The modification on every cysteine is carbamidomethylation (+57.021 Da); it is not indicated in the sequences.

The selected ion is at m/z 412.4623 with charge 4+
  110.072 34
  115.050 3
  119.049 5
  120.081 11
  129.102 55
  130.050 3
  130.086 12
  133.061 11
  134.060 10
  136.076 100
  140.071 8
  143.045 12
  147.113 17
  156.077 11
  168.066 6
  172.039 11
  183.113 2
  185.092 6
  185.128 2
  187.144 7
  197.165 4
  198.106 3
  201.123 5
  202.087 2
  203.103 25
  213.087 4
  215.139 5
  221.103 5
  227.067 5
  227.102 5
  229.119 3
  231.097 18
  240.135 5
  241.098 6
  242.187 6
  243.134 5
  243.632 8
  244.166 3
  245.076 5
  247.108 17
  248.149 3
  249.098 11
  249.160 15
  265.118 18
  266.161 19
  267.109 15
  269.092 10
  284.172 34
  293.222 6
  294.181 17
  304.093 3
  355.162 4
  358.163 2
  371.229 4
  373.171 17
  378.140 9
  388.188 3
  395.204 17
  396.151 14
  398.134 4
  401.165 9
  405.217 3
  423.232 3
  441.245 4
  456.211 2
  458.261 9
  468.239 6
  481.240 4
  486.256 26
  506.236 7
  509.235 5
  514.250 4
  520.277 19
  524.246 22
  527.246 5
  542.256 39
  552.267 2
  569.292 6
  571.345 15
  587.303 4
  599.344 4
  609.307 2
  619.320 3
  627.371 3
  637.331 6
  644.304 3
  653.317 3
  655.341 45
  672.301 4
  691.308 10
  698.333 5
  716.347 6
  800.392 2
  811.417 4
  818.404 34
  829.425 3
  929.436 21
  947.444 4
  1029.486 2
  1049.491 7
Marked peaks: [(147.113, "y1"), (284.172, "y2"), (542.256, "y4"), (655.341, "y5"), (818.404, "y6"), (947.444, "y7"), (242.187, "b2"), (371.229, "b3"), (486.256, "b4"), (243.632, "b4 2+"), (599.344, "b5"), (829.425, "b7"), (129.102, "y1-H2O"), (130.086, "y1-NH3"), (266.161, "y2-H2O"), (395.204, "y3-H2O"), (198.106, "y3-H2O 2+"), (524.246, "y4-H2O"), (637.331, "y5-H2O"), (800.392, "y6-H2O"), (929.436, "y7-H2O"), (811.417, "b7-H2O"), (609.307, "b10-NH3 2+"), (458.261, "a4"), (571.345, "a5"), (187.144, "int(LT-CO)"), (201.123, "int(DL-CO)"), (203.103, "int(TE-CO)"), (213.087, "int(TE-H2O)"), (215.139, "int(LT)"), (227.067, "int(ED-H2O)"), (229.119, "int(DL)"), (231.097, "int(TE)"), (243.134, "int(LE)"), (245.076, "int(ED)"), (249.098, "int(EH-H2O)"), (267.109, "int(EH)"), (355.162, "int(KED-H2O)"), (358.163, "int(EDL)"), (373.171, "int(KED)"), (378.140, "int(EEH-H2O)"), (396.151, "int(EEH)"), (509.235, "int(LEEH)"), (110.072, "imm(H)"), (136.076, "imm(Y)")]
Putative IDs:
1. IKEDLTEYLEEHK (prob. 99%)
Calculated monoisotopic mass: 1645.8199 Da
Error: +0.1 ppm
Intensity explained: 67%
Cleavages seen: 10 of 12
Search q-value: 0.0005
Precursor neutral mass: 1645.820 Da
Cleavage: one end was not made by the enzyme
Order taken from the database: I1-K2

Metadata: The study's record names Spodoptera frugiperda and Trichoplusia ni. Conditions of this sample: strain: Sf21; material: cells; extract: tryptic peptides, high pH reversed-phase prefractionated; method: MaxQuant Andromeda peak list, HCD FTMS. Digestion enzyme: trypsin. Peaks come from MaxQuant's processed lists, in which most multiply charged fragments are given as 1+.